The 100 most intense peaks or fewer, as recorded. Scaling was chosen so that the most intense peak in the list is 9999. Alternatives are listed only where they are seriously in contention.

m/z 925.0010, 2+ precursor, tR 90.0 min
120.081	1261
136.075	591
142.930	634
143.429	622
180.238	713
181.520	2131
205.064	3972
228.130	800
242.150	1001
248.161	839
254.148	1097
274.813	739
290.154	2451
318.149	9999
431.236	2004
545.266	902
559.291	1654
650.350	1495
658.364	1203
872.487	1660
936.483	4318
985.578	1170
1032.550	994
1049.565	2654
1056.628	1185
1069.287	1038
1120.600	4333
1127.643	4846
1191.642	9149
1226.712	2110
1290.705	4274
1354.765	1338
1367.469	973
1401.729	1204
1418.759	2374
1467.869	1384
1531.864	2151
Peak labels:
248.161: y2 +TK
650.350: y6
936.483: y9 +NTA
1049.565: y10 +I
1120.600: y11 +A
1191.642: y12 +A
1290.705: y13 +V
1418.759: y14 +Q
1531.864: y15 +L
205.064: b2 +M(+15.99)G
318.149: b3 +L
431.236: b4 +L
559.291: b5 +Q
658.364: b6 +V
872.487: y9-CH4SO
1032.550: y10-NH3
1127.643: y12-CH4SO
1226.712: y13-CH4SO
1354.765: y14-CH4SO
1401.729: y14-NH3
254.148: b3-CH4SO
290.154: a3
242.150: int. LQ
Sequence: M(+15.99)GLLQVAAINTAM(+15.99)AALTK, probability 99%
Modified residues: oxidation on M1 and oxidation on M13 | Formula: C79H141N21O25S2 | Explained intensity: 83% | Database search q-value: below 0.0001 | Source protein: Variant 2, ABC transporter G member 7 (KIW84_065945, A0A9D5AB04)

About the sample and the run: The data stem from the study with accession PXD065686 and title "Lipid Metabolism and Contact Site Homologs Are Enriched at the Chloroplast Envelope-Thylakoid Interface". The biological material was derived from Lathyrus oleraceus. The sample: material: chloroplast membrane fraction; extract: sucrose gradient membrane fraction, in-gel tryptic digest. enzyme=trypsin. Data were collected on Orbitrap Eclipse.